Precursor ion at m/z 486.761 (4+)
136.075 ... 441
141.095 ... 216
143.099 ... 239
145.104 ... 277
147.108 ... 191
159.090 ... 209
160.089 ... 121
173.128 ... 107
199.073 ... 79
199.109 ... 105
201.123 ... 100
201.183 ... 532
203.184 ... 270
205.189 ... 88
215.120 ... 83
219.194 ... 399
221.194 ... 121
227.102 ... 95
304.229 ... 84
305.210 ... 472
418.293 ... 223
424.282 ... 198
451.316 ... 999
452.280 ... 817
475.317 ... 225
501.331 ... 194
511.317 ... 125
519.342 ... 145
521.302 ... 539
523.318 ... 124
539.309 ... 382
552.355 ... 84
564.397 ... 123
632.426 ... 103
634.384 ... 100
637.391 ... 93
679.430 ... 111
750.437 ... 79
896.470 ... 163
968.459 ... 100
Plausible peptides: {"(itraq8)-FASENDLPEWK(itraq8)": 0.99}
PTMs: an iTRAQ 8-plex tag on the N-terminus and an iTRAQ 8-plex tag on K11
Theoretical neutral mass: 1943.0250 Da
Share of listed intensity explained: 33%
Cleavages seen: 5 of 10
Precursor neutral mass: 1943.015 Da
Fragment assignments: imm(W) (159.090), intact tag (305.210), a1 (424.282), y1 (451.316), b1 (452.280), b2 (523.318), y2 (637.391), b6 (968.459)

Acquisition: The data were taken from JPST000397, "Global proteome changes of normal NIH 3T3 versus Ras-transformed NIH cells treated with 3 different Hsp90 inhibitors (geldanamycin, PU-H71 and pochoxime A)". Derived from Mus musculus. Conditions of this sample: material: cultured fibroblast cells; time: 24 h treatment; medium: DMEM with 10% fetal bovine serum; mixed in run: normal NIH-3T3 and Ras-transformed NIH-3T3 cells treated with vehicle (DMSO), geldanamycin, PU-H71 or pochoxime A. The enzyme used for digestion was trypsin. Which instrument? TripleTOF 5600.